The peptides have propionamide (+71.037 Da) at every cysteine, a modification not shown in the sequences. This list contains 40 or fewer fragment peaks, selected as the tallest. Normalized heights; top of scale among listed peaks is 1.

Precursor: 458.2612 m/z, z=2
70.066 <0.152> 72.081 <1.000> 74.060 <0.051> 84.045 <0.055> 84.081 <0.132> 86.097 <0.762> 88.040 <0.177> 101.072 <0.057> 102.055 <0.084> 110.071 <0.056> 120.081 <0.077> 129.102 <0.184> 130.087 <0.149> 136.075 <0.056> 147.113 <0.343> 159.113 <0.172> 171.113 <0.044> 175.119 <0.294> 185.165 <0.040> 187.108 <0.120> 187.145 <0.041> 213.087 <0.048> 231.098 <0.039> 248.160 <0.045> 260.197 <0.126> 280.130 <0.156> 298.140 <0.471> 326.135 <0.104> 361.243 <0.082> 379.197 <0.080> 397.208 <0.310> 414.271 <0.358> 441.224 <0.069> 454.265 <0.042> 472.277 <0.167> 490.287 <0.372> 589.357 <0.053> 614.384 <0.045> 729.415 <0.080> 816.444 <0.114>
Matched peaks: 147.113 [y(1) +K], 260.197 [y(2) +L], 414.271 [y(4) +PG], 614.384 [y(6) +SI], 729.415 [y(7) +D], 816.444 [y(8) +S], 187.108 [b(2) +VS], 129.102 [y(1)-H2O], 130.087 [y(1)-NH3], 159.113 [a(2)], 171.113 [internal GL], 70.066 [immonium P], 72.081 [immonium V], 84.081 [immonium K-NH3], 86.097 [immonium L/I], 88.040 [immonium D]
Sequence: VSDSIPGLK (99%)
Molecular formula: C40H70N10O14
Calculated mass: 914.5073 Da
Intensity explained: 58%
From protein: Monocarboxylate transporter 8 (SLC16A2, F1MM56)
Location: 442-450
Taxon: Bos taurus
Residues whose order the peaks leave open: S4-I5, P6-G7

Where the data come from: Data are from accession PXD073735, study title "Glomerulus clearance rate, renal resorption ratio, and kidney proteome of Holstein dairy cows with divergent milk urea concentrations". In terms of species, the sample is from Bos taurus. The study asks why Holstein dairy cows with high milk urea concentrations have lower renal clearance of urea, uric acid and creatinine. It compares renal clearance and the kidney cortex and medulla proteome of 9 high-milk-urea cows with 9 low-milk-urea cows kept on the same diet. Recorded for this sample: strain: German Holstein; material: kidney cortex and medulla; medium: total mixed ration, 15% crude protein. Proteins were subjected to digestion with trypsin. The instrument in this experiment was Q Exactive HF.